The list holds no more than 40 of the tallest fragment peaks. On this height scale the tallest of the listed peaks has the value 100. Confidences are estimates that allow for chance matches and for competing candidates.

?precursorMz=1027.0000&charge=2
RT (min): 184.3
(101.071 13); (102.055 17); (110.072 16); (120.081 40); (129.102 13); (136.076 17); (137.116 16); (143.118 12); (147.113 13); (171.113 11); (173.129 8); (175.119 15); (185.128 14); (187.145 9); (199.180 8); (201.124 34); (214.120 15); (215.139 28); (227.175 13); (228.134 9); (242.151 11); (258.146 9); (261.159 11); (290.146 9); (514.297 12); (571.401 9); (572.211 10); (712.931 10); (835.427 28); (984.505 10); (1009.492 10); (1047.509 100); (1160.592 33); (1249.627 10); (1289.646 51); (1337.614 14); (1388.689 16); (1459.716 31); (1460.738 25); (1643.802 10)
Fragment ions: 175.119 [y(1) +R] | 514.297 [y(4) +PEL] | 835.427 [y(7) +SFS] | 1047.509 [y(9) +PD] | 1160.592 [y(10) +L] | 1289.646 [y(11) +E] | 1388.689 [y(12) +V] | 1459.716 [y(13) +A] | 143.118 [int(AV-CO)] | 171.113 [int(AV)] | 187.145 [int(TL-CO)] | 215.139 [int(TL)] | 102.055 [imm. E] | 120.081 [imm. F]
Potential peptides: {"MTLTM[+15.9949]AVELPDSFSPELR": "likely, 75%", "M[+15.9949]TLTMAVELPDSFSPELR": "unlikely, 10%"}
Protein match: Beta-adrenergic receptor kinase 1 (GRK2, P25098)
Taxon: Homo sapiens

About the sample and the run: Species sampled: Homo sapiens. Sample conditions: material: formalin-fixed paraffin-embedded tumor tissue; clinical group: diffuse large B-cell lymphoma; mixed: patient tumor and super-SILAC cell line standard; extract: tryptic peptides, strong anion exchange fractionation. Peptides were produced with trypsin as the protease. Peptides were fragmented with HCD.